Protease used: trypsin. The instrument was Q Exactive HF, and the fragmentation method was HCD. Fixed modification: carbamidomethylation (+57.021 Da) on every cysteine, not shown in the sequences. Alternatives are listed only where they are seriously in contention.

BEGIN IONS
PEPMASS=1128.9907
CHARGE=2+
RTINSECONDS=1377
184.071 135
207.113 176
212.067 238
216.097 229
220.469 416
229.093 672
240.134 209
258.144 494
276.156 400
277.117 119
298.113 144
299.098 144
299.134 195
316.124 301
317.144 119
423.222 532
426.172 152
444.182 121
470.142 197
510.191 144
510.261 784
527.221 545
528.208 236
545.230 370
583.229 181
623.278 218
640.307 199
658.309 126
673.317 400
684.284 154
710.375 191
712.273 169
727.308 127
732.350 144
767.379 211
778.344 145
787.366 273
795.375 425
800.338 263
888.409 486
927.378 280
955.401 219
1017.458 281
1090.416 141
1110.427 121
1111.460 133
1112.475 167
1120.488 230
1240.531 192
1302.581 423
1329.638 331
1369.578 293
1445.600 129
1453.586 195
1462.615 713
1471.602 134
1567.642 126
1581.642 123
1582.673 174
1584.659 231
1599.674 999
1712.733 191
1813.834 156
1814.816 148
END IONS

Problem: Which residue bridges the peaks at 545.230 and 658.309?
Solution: The peaks are 113.079 apart, matching leucine or isoleucine (L/I) with residue mass 113.084.

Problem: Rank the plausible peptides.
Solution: NNSQTIHCGDIETNYSFEK (99%)

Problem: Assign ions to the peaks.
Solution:
* 212.067 = b2-NH3
* 216.097 = int SQ
* 229.093 = b2
* 258.144 = y2-H2O
* 276.156 = y2
* 277.117 = int FE
* 298.113 = b3-H2O
* 299.098 = b3-NH3
* 299.134 = int SQT-H2O
* 316.124 = b3
* 317.144 = int SQT
* 423.222 = y3
* 426.172 = b4-H2O
* 444.182 = b4
* 470.142 = int HCGD
* 510.261 = y4
* 527.221 = b5-H2O
* 528.208 = b5-NH3
* 545.230 = b5
* 623.278 = y10++
* 640.307 = b6-H2O
* 658.309 = b6
* 673.317 = y5
* 727.308 = b13-NH3++
* 767.379 = a7
* 778.344 = b7-NH3
* 787.366 = y6
* 795.375 = b7
* 800.338 = y13++
* 888.409 = y7
* 955.401 = b8
* 1017.458 = y8
* 1110.427 = b10-NH3
* 1120.488 = p-NH3++
* 1240.531 = b11
* 1302.581 = y11
* 1369.578 = b12
* 1445.600 = y12-NH3
* 1453.586 = b13-NH3
* 1462.615 = y12
* 1567.642 = b14-NH3
* 1581.642 = y13-H2O
* 1584.659 = b14
* 1599.674 = y13
* 1712.733 = y14